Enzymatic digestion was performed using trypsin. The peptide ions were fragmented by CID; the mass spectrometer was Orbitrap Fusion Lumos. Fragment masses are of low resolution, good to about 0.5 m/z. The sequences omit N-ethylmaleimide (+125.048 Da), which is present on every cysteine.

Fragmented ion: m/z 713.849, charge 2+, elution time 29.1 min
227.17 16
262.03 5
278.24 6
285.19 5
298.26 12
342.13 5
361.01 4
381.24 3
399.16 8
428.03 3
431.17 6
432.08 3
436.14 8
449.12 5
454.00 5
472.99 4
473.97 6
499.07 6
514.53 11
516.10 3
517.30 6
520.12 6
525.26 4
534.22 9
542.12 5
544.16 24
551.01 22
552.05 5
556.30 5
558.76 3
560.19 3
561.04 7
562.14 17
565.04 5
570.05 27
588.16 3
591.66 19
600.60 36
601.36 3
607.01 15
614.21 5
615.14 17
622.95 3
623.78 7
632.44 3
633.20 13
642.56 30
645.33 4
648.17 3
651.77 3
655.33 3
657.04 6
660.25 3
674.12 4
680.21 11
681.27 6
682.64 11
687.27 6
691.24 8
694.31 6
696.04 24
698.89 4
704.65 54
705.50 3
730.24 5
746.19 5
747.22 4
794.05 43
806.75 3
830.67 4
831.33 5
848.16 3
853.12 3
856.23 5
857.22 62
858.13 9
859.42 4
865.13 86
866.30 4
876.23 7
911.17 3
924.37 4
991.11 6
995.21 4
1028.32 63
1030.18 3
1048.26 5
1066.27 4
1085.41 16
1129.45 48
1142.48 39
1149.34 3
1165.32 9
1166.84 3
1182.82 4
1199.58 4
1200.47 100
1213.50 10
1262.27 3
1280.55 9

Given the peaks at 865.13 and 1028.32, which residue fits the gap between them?
Gap 163.19: tyrosine (Y), residue mass 163.06.

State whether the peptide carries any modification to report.
None to report.

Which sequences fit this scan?
LIATYANEDGTMK
Chance of being right: 99%
Other candidates: none

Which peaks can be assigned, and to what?
ion	m/z
y11	1200.47
y8	865.13
y9	1028.32
precursor-H2O^2	704.65
y10	1129.45
y7	794.05
y11^2	600.60
b5-H2O	544.16
y5	551.01
y11-H2O^2	591.66
b6-H2O	615.14
b5	562.14
b2	227.17
b6	633.20
b3	298.26
y6	680.21
y9^2	514.53
b12	1280.55
a5	534.22
b4	399.16
y4	436.14
b8	876.23
y6 isotope	681.27
y2	278.24
b10	1048.26
b7-NH3	730.24
y5 isotope	552.05
y8 isotope	866.30
b11	1149.34
b4-H2O	381.24

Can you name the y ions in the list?
y2, y4, y5, y6, y7, y8, y9, y10 and y11.

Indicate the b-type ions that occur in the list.
b2, b3, b4, b5, b6, b8, b10, b11 and b12.

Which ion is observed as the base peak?
That peak, m/z 1200.47, is y11: the last 11 residues (ATYANEDGTMK), charge 1+.

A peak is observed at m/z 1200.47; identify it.
The ion y11 accounts for m/z 1200.47: the last 11 residues (ATYANEDGTMK), charge 1+.